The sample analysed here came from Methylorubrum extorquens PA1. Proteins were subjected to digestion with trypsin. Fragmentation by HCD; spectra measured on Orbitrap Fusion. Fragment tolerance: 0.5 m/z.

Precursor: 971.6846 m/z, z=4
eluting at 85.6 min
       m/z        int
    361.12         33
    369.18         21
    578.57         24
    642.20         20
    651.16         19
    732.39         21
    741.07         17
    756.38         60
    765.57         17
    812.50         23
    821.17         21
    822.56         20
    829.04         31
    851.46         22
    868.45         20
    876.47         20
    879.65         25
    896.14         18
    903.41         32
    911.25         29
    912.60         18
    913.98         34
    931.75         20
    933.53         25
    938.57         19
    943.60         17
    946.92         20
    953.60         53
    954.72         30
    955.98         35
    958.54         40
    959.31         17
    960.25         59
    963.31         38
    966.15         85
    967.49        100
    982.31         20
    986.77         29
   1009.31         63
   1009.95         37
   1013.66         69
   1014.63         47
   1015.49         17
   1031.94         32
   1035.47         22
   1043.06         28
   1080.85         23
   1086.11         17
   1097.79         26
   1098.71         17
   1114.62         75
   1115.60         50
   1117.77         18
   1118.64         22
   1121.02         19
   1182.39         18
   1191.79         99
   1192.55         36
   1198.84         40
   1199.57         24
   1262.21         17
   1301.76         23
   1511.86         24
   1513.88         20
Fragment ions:
ion	m/z
y17+++	732.39
b18++	911.25
y24+++ or b9-H2O+	938.57
precursor-H2O++++	967.49
y26+++	1009.31
y16++	1031.94
y27+++	1043.06
y28+++	1086.11
y17++	1097.79
y9+	1117.77
y19++	1191.79
b32+++	1199.57
Call: VSGPC[+57.0215]QETPDGSSTVGMMTC[+57.0215]FDREHTVWDTLLNR (confidence 90%)
PTMs: carbamidomethylation on C5 and carbamidomethylation on C20
Chemical formula: C161H251N47O57S4
Precursor error: +0.6 ppm
Intensity explained: 23%
Cleavages seen: 8 of 33
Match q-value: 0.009
Measured neutral mass: 3882.709 Da
Order taken from the database: V1-Q6, P9-V15, G16-M17, T19-H25, T26-L32, N33-R34